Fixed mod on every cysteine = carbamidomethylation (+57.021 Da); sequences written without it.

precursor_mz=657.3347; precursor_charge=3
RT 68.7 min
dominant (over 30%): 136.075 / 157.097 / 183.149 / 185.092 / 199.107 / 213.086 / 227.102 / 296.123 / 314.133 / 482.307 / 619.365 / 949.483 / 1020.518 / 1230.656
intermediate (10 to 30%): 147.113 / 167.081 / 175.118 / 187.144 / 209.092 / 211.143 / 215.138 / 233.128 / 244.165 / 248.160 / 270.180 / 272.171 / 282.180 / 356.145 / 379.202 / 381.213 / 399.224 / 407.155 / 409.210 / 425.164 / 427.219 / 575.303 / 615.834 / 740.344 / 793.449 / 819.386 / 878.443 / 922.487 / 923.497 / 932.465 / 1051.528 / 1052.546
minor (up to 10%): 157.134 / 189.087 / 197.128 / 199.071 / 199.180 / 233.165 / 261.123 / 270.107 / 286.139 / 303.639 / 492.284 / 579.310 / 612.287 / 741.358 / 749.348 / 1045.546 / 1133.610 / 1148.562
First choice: SPEPDTLPLAAGSDHPLPR (99%)
Modifications: none
Theoretical neutral mass: 1968.9905 Da
Error: -4.2 ppm
Explained intensity: 70%
Cleavages seen: 11 of 18
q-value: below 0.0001
Residues the ladder does not order: S1-P2, P4-L7, G12-D14, P16-L17
Annotated peaks:
  314.133 b3+
  185.092 b2+
  1230.656 y12+
  619.365 y5+
  157.097 a2+
  227.102 PE internal
  482.307 y4+
  296.123 b3-H2O+
  199.107 PE-CO internal
  1020.518 y10+
  183.149 LP-CO internal
  949.483 y9+
  213.086 PD internal
  878.443 y8+
  211.143 LP internal
  272.171 y2+
  175.118 y1+
  427.219 PDTL internal
  615.834 y12++
  282.180 PLA internal
  819.386 b8-H2O+
  932.465 b9-H2O+
  187.144 TL-CO internal
  209.092 PE-H2O internal
  167.081 b2-H2O+
  740.344 b7+
  215.138 TL internal
  1133.610 y11+
  286.139 a3+
  197.128 TL-H2O internal
Likely also present: YPEETLSLMTK [z=2] - y1+ 147.113, y2+ 248.160, b2+ 261.123, y3+ 379.202, y4+ 492.284, y7+ 793.449, y8+ 922.487, y9+ 1051.528

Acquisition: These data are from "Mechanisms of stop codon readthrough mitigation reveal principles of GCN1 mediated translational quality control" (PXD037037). Species in the dataset: Caenorhabditis elegans and Homo sapiens. The protein sample was treated with trypsin for digestion. The fragmentation method was HCD, and the measurements were made on Q Exactive HF.